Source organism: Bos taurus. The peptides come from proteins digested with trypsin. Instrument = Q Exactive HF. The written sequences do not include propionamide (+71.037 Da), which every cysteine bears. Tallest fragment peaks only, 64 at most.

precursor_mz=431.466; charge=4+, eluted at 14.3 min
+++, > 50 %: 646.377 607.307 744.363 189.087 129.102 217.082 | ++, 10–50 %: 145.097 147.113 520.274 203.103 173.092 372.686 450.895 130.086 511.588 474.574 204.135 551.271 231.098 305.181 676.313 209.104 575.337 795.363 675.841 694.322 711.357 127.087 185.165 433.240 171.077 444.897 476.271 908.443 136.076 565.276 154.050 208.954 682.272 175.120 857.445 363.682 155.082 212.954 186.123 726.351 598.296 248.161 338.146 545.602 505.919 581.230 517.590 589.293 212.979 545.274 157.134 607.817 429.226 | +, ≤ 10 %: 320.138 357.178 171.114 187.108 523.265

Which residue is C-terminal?
Lysine, written K.

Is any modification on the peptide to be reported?
Yes. What should be reported: deamidation on Q3.

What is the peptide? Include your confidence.
- ATQ[+0.9840]AHENIIHSSGATGK, probable, 85%
- ATQAHENIIHSSGATGK selected as M+1, outside chance, 5%
- ATQAHEN[+0.9840]IIHSSGATGK, outside chance, 5%

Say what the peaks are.
147.11 y1; 204.14 y2; 305.18 y3; 433.24 y5; 520.27 y6; 607.31 y7; 744.36 y8; 372.69 y8++; 857.45 y9; 429.23 y9++; 675.84 y13++; 450.90 y13+++; 711.36 y14++; 474.57 y14+++; 517.59 y15+++; 551.27 y16+++; 173.09 b2; 320.14 b6++; 129.10 y1-H2O; 130.09 y1-NH3; 186.12 y2-H2O; 187.11 y2-NH3; 589.29 y7-H2O; 726.35 y8-H2O; 363.68 y8-H2O++; 155.08 b2-H2O; 145.10 a2; 203.10 int TQ[+0.9840]-CO; 209.10 int AH; 231.10 int TQ[+0.9840]; 338.15 int Q[+0.9840]AH; 357.18 int ENI

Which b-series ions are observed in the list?
b2 and b6.

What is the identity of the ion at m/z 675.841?
mz=675.841; ion=y13++; description=the last 13 residues (HENIIHSSGATGK), charge 2+

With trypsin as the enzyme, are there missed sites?
No site was missed.

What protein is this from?
Zeta-crystallin (CRYZ, O97764), residues 308 to 324.